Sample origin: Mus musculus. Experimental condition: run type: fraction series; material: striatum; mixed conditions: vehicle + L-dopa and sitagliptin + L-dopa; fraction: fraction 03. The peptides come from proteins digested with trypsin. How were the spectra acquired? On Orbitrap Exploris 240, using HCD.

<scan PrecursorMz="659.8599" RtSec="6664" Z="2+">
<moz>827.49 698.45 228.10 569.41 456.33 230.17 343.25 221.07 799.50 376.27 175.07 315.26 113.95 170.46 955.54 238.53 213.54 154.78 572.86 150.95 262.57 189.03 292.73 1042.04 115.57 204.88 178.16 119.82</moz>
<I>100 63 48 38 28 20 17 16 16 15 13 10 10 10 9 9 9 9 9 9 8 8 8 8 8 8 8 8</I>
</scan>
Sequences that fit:
1. [+229.1629]-ILLEELASSD | 0.99
PTMs: a TMT 6/10/11-plex tag on the N-terminus
Calculated mass: 1317.7231 Da
Precursor error: -13.5 ppm
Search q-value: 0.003
Protein match: Lysine-specific demethylase 2A (Kdm2a, P59997)
Location: 494-503
Termini: one end was not made by the enzyme
Fragment annotation:
  175.07 int SS
  221.07 y(2)
  230.17 intact tag
  315.26 a(1)
  343.25 b(1)
  456.33 b(2)
  569.41 b(3)
  698.45 b(4)
  799.50 a(5)
  827.49 b(5)